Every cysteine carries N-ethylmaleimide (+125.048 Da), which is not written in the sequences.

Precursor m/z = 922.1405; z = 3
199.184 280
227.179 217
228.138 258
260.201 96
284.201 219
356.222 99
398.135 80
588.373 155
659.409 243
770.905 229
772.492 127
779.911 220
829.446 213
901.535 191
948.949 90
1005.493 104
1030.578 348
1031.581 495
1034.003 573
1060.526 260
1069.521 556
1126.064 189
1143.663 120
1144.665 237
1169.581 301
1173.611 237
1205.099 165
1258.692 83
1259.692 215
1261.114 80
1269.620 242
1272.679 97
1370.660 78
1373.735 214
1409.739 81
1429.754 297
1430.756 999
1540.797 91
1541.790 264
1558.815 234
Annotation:
y9	1060.526
y10 +I	1173.611
y11 +V	1272.679
y12 +H	1409.739
y16²⁺	948.949
y17²⁺ +L	1005.493
y18²⁺ +G	1034.003
y19²⁺ +A	1069.521
y20²⁺ +L	1126.064
y21²⁺ +S	1169.581
y22²⁺ +A	1205.099
y23²⁺ +E	1269.620
b2 +LL	227.179
b3 +E	356.222
y23-NH3²⁺	1261.114
a2	199.184
Sequence: LLEASLAGLEDNEHVISELENELAR - 99%
Chemical formula: C118H194N32O44 | Mass error: +2.5 ppm | Source protein: Short stop, isoform H (shot, A1Z9J3) | Taxon: Drosophila melanogaster | Measured neutral mass: 2763.400 Da | Order not shown by the fragments: E10-E13, S17-R25
Likely also present: ALVQGNDIEELANTLLK (2+), giving y5 588.373, y6 659.409, y7 772.492, y8 901.535, y9 1030.578, y10 1143.663, y11 1258.692, y13 1429.754

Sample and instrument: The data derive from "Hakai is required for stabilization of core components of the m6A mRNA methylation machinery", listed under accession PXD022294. Origin (species): Drosophila melanogaster. Recorded for this sample: strain: S2R+; material: cells; genotype: control knockdown (lacZ dsRNA). Protease for the digest: trypsin. How were the spectra acquired? On Q Exactive Plus, using HCD.